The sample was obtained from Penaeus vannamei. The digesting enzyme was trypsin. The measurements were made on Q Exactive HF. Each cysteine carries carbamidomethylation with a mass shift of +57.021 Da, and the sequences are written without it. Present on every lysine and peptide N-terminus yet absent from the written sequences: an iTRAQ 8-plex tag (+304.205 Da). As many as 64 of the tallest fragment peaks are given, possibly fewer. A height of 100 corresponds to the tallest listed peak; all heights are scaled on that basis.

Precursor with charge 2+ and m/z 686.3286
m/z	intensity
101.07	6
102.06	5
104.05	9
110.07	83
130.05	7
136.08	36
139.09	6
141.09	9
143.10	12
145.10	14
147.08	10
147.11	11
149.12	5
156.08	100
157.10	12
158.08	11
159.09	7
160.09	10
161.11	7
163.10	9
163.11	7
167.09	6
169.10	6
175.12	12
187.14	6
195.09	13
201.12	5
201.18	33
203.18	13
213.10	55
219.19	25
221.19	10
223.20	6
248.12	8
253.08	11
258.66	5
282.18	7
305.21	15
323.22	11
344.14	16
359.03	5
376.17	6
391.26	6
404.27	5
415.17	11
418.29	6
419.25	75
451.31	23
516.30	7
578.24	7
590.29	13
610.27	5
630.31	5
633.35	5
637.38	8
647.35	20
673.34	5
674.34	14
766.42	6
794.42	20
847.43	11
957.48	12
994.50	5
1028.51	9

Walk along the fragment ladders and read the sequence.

With a charge of 2+, the precursor at m/z 686.3286 amounts to 1370.643 Da as a neutral molecule.

Start at 19.018 (water plus a proton) and follow the y series from the C-terminus:
y1 156.08: +137.06 = H
y2 213.10: +57.02 = G
y3 344.14: +131.04 = M
y4 415.17: +71.03 = A
y5 578.24: +163.07 = Y
From the last y ion to the intact peptide (MH+): 793.41 = an open gap

b ions in order from the N-terminus, measured from a proton (1.007):
b1 419.25: +418.24 = N with the terminal +304.21
b2 516.30: +97.05 = P
b3 647.35: +131.05 = M
b4 794.42: +147.07 = F
b5 957.48: +163.06 = Y
b6 1028.51: +71.03 = A
Step from the final b ion to the whole peptide (MH+ - H2O): 325.13 = an open gap

The sequence assigned to this spectrum is NPMFYAMGH, and its computed mass is 1370.642 Da.

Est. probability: 0.99
Peak labels:
104.05 Imm-M
110.07 Imm-H
136.08 Imm-Y
156.08 y1
195.09 y2-18
213.10 y2
344.14 y3
376.17 int PMF
391.26 a1
415.17 y4
419.25 b1
516.30 b2
578.24 y5
610.27 int PMFYA
630.31 b3-17
647.35 b3
766.42 a4
794.42 b4
957.48 b5
1028.51 b6